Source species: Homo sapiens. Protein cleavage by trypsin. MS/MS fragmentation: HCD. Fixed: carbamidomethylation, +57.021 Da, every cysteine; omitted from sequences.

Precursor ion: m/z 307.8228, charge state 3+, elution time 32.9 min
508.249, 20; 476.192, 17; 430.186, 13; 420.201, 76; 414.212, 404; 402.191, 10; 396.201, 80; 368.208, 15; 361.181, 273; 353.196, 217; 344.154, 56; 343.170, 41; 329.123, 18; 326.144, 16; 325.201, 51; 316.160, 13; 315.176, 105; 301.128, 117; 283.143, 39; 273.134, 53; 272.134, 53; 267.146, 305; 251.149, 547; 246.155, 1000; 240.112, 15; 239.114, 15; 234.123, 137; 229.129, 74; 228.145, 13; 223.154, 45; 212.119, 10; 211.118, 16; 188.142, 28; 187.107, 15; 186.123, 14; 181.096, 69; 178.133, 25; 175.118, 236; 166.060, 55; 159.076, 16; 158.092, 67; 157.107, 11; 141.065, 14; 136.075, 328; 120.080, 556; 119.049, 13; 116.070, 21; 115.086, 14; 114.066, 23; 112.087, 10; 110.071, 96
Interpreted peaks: y1 +R at 175.118, y2 +A at 246.155, y3 +N(deam) at 361.181, y3²⁺ at 181.096, y4 +F at 508.249, b2 +LH at 251.149, b3 +Y at 414.212, y1-H2O at 157.107, y1-NH3 at 158.092, y2-H2O at 228.145, y2-NH3 at 229.129, y3-H2O at 343.170, y3-NH3 at 344.154, b3-H2O at 396.201, a2 at 223.154, internal-HY-CO at 273.134, internal-HY at 301.128, Imm-H at 110.071, Imm-R-NH3 at 112.087, Imm-F at 120.080, Imm-Y at 136.075
Best candidate: LHYFN(deam)AR
Confidence in the match: 0.99
Competing matches: n/a
Molecular formula: C43H60N12O11
Calculated monoisotopic mass: 920.4505 Da
Intensity explained: 75%
Backbone bonds with an ion: 5 of 6
From protein: Glutathione S-transferase A1 (GSTA1, P08263)
Neutral mass: 920.447 Da